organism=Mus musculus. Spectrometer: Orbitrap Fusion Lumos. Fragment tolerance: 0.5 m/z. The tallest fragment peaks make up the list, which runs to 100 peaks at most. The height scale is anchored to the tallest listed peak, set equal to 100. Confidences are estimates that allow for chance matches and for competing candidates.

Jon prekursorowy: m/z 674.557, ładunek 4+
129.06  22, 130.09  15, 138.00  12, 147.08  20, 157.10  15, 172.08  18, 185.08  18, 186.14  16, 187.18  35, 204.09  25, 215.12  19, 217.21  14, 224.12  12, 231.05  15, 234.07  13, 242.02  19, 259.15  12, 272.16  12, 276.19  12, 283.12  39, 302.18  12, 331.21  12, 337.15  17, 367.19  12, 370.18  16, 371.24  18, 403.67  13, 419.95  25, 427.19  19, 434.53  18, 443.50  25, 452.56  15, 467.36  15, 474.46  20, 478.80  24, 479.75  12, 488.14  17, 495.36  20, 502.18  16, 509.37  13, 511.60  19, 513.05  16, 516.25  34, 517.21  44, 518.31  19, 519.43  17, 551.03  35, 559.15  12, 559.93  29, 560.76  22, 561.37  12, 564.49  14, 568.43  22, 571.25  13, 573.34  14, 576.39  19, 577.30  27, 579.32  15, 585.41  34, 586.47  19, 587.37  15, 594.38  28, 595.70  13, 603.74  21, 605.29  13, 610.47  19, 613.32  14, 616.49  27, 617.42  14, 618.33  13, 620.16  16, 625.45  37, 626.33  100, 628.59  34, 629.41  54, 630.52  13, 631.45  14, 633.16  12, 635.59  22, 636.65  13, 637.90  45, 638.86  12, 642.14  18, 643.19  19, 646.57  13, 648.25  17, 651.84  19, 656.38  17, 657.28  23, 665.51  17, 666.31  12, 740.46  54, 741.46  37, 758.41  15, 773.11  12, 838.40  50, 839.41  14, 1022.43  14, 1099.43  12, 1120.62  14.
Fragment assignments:
740.46 y8-98 or y16-98^2
838.40 y8
637.90 b15-18^2
517.21 y5
516.25 b12^2
559.93 b13^2
129.06 b2
147.08 y1
518.31 y5+i
337.15 b4
839.41 y8+i
1022.43 y11-98
1120.62 y11
234.07 y2
561.37 b6
Proposed peptide: GAHAHSGPTSAGSSSVPSPGQPGS(+79.97)PSVSK
Est. probability: 0.98
Other contenders: none
Mods: phosphorylation on S24; Measured neutral mass: 2694.199 Da; Order not fixed by the main ion series: G1-A2, H3-A4, H5-S6, G7-G12, S14-S18, P19-Q21, P22-S24, P25-V27